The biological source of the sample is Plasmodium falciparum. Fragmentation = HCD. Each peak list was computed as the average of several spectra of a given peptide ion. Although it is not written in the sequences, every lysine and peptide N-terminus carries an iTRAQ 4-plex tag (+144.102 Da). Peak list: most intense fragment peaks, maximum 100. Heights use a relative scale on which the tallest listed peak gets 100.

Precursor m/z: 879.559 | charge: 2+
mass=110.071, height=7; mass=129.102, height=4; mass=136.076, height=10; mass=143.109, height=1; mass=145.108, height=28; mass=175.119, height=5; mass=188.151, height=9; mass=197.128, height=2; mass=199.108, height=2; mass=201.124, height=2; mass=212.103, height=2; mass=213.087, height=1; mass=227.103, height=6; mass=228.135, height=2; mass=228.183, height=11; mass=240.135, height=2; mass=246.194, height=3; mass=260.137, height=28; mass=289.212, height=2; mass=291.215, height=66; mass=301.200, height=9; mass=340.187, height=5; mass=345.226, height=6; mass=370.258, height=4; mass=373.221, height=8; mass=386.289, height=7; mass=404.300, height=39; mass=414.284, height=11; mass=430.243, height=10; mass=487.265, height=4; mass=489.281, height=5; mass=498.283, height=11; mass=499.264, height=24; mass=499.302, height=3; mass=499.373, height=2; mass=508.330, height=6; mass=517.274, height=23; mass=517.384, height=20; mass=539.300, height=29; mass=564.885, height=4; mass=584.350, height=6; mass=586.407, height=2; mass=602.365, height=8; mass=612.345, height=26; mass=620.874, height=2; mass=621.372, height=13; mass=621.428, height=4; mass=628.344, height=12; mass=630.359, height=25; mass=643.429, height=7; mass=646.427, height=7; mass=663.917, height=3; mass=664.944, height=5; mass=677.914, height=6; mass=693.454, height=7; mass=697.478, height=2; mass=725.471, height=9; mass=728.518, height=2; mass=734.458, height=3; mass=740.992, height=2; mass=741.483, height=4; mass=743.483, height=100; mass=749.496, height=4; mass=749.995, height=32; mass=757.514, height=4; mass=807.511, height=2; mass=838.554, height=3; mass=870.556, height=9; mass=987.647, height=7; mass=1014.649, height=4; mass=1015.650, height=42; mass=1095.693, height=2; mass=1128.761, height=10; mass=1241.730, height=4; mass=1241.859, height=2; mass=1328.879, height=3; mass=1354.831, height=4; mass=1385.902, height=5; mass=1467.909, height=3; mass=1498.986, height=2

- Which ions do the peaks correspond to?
  145.108 whole tag | 199.108 internal PE-28 | 201.124 internal SL | 227.103 internal PE | 260.137 b1 | 291.215 y1 | 340.187 internal PEI | 345.226 a2 | 370.258 internal KP | 373.221 b2 | 386.289 y2-18 | 404.300 y2 | 430.243 b3 | 489.281 a4 | 499.264 b4-18 | 499.302 internal KPE | 499.373 y3-18 | 517.274 b4 | 517.384 y3 | 564.885 y7^2 | 586.407 internal SLLK | 602.365 a5 | 612.345 b5-18 | 621.372 b9^2 | 621.428 y8^2 | 630.359 b5 | 646.427 y4 | 664.944 y9^2 | 677.914 b10^2 | 693.454 y10^2 | 725.471 y5-18 | 734.458 b11^2 | 740.992 y11-18^2 | 741.483 y11-17^2 | 743.483 y5 | 749.995 y11^2 | 870.556 precursor-18^2 | 987.647 a7 | 1015.650 b7 | 1128.761 y7 | 1241.730 b9 | 1328.879 y9 | 1354.831 b10 | 1385.902 y10 | 1467.909 b11 | 1498.986 y11

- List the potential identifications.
  DIGSLLKPEILK (very strong)

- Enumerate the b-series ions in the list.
  b1, b2, b3, b4, b5, b7, b9, b10 and b11.

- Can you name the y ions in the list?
  y1, y2, y3, y4, y5, y7, y8, y9, y10 and y11.